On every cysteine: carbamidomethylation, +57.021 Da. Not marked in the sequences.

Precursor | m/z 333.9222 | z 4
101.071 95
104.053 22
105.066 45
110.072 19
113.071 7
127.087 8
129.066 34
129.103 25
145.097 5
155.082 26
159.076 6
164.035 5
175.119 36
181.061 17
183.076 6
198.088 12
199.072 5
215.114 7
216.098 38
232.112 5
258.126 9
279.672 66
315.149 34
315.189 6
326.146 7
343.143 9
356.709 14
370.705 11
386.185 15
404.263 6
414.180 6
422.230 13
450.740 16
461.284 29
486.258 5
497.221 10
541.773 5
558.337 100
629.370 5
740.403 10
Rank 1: GASQAGMTAPGTKR (99%)
PTMs: none; Mass error: -1.4 ppm; Explained intensity: 68%; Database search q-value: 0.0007; Protein: Calponin-1 (CNN1, P51911); Protein positions: 213-226; Organism: Homo sapiens; Observed mass: 1331.660 Da; Stretches of unproven order: G1-A2, Q4-T8, T12-K13
What each peak is: 175.119 y1; 404.263 y3; 461.284 y4; 558.337 y5; 279.672 y5^2+; 629.370 y6; 315.189 y6^2+; 129.066 b2; 216.098 b3; 356.709 y7-H2O^2+; 422.230 y8-H2O^2+; 450.740 y9-H2O^2+; 486.258 y10-H2O^2+; 198.088 b3-H2O; 326.146 b4-H2O; 101.071 a2; 127.087 int PG-CO; 155.082 int PG; 159.076 int AS; 104.053 immonium M

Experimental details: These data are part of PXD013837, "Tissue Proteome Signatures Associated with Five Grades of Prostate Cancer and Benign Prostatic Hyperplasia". The analysed material came from Homo sapiens. Sample details: material: prostate tissue; clinical group: benign prostatic hyperplasia. Digestion enzyme: trypsin. Acquisition: HCD on Q Exactive.